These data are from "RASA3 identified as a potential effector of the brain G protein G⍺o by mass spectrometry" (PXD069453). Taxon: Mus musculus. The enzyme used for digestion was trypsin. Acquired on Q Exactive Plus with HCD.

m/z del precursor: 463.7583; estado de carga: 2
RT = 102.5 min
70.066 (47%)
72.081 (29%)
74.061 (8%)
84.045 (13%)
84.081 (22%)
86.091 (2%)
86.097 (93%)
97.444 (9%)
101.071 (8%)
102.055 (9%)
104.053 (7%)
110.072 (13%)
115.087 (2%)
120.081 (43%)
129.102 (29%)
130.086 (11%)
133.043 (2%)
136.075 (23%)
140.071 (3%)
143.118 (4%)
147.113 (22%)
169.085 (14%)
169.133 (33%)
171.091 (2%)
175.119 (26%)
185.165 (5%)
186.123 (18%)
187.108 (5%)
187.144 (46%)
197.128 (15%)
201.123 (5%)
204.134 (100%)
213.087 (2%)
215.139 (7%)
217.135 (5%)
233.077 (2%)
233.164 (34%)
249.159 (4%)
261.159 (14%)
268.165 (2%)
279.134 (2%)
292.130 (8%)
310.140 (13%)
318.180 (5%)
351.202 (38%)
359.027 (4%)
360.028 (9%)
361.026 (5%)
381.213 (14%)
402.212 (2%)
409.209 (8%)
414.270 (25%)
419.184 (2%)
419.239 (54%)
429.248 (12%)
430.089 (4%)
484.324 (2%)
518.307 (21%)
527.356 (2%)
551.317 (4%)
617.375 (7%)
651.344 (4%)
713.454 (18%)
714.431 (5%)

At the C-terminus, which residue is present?
Arginine, i.e. R.

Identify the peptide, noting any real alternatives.
(pyro)-QTPVVPFR
Certainty: 0.99

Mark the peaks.
175.119 is y1, 419.239 is y3, 518.307 is y4, 617.375 is y5, 714.431 is y6, 213.087 is b2, 310.140 is b3, 409.209 is b4, 402.212 is y3-NH3, 292.130 is b3-H2O, 84.045 is a1, 381.213 is a4, 70.066 is P immonium, 72.081 is V immonium, 74.061 is T immonium, 101.071 is Q immonium, 120.081 is F immonium

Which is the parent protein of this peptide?
Signal-induced proliferation-associated 1-like protein 3 (Sipa1l3, G3X9J0), residues 1110 to 1117.